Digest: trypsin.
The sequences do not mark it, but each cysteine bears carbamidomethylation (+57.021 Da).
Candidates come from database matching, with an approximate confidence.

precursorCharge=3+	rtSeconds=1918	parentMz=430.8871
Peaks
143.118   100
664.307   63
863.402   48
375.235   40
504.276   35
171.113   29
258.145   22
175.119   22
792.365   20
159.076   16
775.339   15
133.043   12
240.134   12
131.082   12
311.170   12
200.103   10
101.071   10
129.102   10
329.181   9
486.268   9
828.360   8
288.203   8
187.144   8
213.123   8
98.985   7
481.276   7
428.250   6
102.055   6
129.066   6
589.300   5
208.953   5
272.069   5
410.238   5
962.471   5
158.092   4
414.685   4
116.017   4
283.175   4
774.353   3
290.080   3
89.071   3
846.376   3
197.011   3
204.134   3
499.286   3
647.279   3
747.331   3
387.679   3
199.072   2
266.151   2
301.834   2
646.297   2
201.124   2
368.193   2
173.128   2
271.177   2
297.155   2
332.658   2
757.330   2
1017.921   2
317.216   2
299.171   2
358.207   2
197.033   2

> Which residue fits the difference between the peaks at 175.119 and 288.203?
Spacing 113.084 -> leucine or isoleucine (L/I), residue mass 113.084.

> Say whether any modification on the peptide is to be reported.
No.

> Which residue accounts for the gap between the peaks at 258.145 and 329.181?
The peaks are 71.036 apart, matching alanine (A) with residue mass 71.037.

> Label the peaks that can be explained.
{"y(1)+": 175.119, "y(2)+": 288.203, "y(3)+": 375.235, "y(4)+": 504.276, "y(5)+": 664.307, "y(5)++": 332.658, "y(6)+": 792.365, "y(7)+": 863.402, "y(8)+": 962.471, "b(2)+": 171.113, "b(3)+": 258.145, "b(4)+": 329.181, "b(5)+": 428.250, "b(6)+": 499.286, "y(1)-NH3+": 158.092, "y(2)-NH3+": 271.177, "y(3)-NH3+": 358.207, "y(4)-H2O+": 486.268, "y(5)-H2O+": 646.297, "y(5)-NH3+": 647.279, "y(6)-H2O+": 774.353, "y(6)-NH3+": 775.339, "y(6)-H2O++": 387.679, "y(7)-NH3+": 846.376, "b(3)-H2O+": 240.134, "b(4)-H2O+": 311.170, "b(5)-H2O+": 410.238, "b(6)-H2O+": 481.276, "a(2)+": 143.118, "int SA-CO": 131.082, "int SA": 159.076, "int LS-CO": 173.128, "int AQ": 200.103, "int LS": 201.124, "int CE-H2O": 272.069, "int CE": 290.080, "int VAQ": 299.171, "imm. Q": 101.071, "imm. E": 102.055, "imm. C(cam)": 133.043}

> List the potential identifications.
- GLSAVAQCESLR - 0.99

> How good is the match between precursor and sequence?
Since the calculated m/z is 430.8872, the error works out to -0.2 ppm.

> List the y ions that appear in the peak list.
y1, y2, y3, y4, y5, y6, y7 and y8.

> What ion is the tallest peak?
It is a(2)+ at m/z 143.118: the first 2 residues (GL), charge 1+, minus CO.

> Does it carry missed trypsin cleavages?
There are none.